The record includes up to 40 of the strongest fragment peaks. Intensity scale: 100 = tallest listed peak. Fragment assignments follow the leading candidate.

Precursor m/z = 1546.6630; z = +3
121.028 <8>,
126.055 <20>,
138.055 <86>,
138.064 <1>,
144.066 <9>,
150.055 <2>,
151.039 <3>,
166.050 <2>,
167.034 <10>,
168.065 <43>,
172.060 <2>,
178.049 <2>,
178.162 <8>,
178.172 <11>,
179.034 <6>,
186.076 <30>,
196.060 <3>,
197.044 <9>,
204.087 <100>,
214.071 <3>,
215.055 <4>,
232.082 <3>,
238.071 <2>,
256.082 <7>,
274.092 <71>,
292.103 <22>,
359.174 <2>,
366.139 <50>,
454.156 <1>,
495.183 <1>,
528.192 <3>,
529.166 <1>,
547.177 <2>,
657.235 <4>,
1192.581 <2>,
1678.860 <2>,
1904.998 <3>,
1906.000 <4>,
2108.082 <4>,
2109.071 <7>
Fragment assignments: nothing assigned
Hits: unknown
Neutral mass: 4636.967 Da

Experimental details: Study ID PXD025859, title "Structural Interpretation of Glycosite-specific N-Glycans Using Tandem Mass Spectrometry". Protein digestion was performed with trypsin. Which instrument and fragmentation? Orbitrap Fusion Lumos and HCD.